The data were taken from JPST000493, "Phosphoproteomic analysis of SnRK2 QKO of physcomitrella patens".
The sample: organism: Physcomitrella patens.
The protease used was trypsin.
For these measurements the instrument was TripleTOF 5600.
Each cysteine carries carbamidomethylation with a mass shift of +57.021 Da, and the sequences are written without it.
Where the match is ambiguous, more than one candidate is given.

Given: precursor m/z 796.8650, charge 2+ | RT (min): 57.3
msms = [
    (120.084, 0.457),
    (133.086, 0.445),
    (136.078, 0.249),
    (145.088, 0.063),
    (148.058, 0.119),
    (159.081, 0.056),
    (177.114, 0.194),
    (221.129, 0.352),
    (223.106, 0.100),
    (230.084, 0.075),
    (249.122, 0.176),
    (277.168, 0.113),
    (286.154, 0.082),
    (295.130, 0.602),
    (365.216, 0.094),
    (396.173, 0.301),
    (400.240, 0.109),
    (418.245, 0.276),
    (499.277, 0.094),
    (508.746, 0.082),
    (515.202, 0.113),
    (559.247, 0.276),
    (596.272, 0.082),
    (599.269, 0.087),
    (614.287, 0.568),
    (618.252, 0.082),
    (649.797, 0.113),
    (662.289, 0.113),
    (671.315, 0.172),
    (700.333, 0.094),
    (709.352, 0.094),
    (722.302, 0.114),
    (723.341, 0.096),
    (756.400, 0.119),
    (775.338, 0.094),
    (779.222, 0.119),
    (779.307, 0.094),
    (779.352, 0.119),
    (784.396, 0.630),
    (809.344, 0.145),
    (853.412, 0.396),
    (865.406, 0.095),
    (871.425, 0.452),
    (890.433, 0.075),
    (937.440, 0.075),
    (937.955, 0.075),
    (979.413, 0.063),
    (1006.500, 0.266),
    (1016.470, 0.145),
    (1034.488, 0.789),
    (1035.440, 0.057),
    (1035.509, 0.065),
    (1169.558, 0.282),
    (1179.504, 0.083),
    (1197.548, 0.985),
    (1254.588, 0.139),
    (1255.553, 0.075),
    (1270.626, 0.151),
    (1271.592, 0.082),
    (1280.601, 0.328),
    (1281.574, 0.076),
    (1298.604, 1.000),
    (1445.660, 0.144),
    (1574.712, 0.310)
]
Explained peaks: 148.058 y1, 295.130 y2, 396.173 y3, 559.247 y4, 722.302 y5, 809.344 y6, 286.154 b2, 614.287 b5, 671.315 b6, 784.396 b7, 871.425 b8, 1034.488 b9, 1197.548 b10, 599.269 b10^2, 1298.604 b11, 649.797 b11^2, 1445.660 b12, 723.341 b12^2, 596.272 b5-H2O, 853.412 b8-H2O, 1016.470 b9-H2O, 508.746 b9-H2O^2, 1280.601 b11-H2O, 1281.574 b11-NH3, 756.400 a7, 1006.500 a9, 1169.558 a10, 221.129 internal-TF-CO, 249.122 internal-TF, 136.078 Y immonium
Peptide matches:
* ERVNDGISYYTFE (0.99)
Modifications: none; Calculated monoisotopic mass: 1591.7155 Da; Precursor error: -0.0 ppm; Cleavages seen: 9 of 12; Specificity: one end was not made by the enzyme; Order taken from the database: E1-R2, V3-D5